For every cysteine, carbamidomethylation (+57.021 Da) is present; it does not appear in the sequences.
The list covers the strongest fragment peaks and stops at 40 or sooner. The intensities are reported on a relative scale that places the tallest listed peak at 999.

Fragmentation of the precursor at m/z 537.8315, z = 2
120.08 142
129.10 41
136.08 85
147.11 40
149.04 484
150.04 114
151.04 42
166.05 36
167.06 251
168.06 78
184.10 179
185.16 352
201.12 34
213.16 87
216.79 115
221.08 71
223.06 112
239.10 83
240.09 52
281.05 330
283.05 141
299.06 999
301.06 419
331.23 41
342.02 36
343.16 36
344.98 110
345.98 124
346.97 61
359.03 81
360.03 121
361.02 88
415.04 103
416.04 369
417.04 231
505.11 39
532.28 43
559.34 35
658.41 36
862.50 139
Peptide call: VLGFVK[Succinyl]LAK [very high]
Mods: succinylation on K6
Share of listed intensity explained: 16%
Bond coverage: 5 of 8
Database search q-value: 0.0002
Protein: 4-trimethylaminobutyraldehyde dehydrogenase (Aldh9a1, Q9JLJ2)
Species: Mus musculus
Measured neutral mass: 1073.648 Da
Stretches of unproven order: V1-L2, G3-F4, L7-A8
Peak identities: 147.11: y1+ | 331.23: y3+ | 559.34: y4+ | 658.41: y5+ | 862.50: y7+ | 213.16: b2+ | 129.10: y1-H2O+ | 201.12: y2-NH3+ | 185.16: a2+ | 120.08: imm F

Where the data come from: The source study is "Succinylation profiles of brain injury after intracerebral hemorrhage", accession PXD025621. Biological source: Mus musculus. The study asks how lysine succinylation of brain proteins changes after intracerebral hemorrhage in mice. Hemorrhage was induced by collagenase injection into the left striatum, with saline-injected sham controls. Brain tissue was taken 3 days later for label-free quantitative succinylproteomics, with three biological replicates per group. Sample conditions: strain: C57BL/6; material: brain tissue; treatment: sham (saline injection); time: 3 days after surgery; extract: succinyllysine-enriched peptides. Enzyme: trypsin. Measured on Q Exactive HF (HCD).